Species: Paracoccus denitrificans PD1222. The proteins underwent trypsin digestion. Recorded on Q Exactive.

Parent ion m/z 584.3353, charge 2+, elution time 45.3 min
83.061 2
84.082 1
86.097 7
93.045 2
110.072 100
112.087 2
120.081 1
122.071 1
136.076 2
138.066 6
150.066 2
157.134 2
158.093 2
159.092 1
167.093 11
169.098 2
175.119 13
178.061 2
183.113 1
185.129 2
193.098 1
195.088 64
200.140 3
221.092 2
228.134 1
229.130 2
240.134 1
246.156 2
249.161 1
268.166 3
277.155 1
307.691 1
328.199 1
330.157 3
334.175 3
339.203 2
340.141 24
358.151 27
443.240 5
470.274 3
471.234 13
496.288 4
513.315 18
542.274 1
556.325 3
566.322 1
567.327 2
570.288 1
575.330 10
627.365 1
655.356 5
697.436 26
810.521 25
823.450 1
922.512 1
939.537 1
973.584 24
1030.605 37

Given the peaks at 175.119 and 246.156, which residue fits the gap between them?
gap=71.037; residue=alanine (A); residue mass=71.037

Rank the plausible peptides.
HGYLLAPAVAR (confidence 0.99)

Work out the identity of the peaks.
m/z 86.10: immonium L/I
m/z 110.07: immonium H
m/z 112.09: immonium R-17
m/z 136.08: immonium Y
m/z 157.13: internal LA-28
m/z 158.09: y1-17
m/z 167.09: a2
m/z 169.10: internal AP
m/z 175.12: y1
m/z 185.13: internal LA
m/z 193.10: internal GY-28
m/z 195.09: b2
m/z 221.09: internal GY
m/z 229.13: y2-17
m/z 240.13: internal APA
m/z 246.16: y2
m/z 249.16: internal YL-28
m/z 268.17: internal PAV
m/z 277.16: internal YL
m/z 328.20: y3-17
m/z 330.16: a3
m/z 334.18: internal GYL
m/z 339.20: internal APAV
m/z 340.14: b3-18
m/z 358.15: b3
m/z 443.24: a4
m/z 471.23: b4
m/z 496.29: y5-17
m/z 513.32: y5
m/z 567.33: y6-17
m/z 575.33: parent-18^2
m/z 627.37: a6
m/z 655.36: b6
m/z 697.44: y7
m/z 810.52: y8
m/z 823.45: b8
m/z 922.51: b9
m/z 973.58: y9
m/z 1030.61: y10

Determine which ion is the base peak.
The signal at m/z 110.072 is annotated immonium H: the immonium ion of histidine.

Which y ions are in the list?
y1, y2, y5, y7, y8, y9 and y10.

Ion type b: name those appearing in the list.
b2, b3, b4, b6, b8 and b9.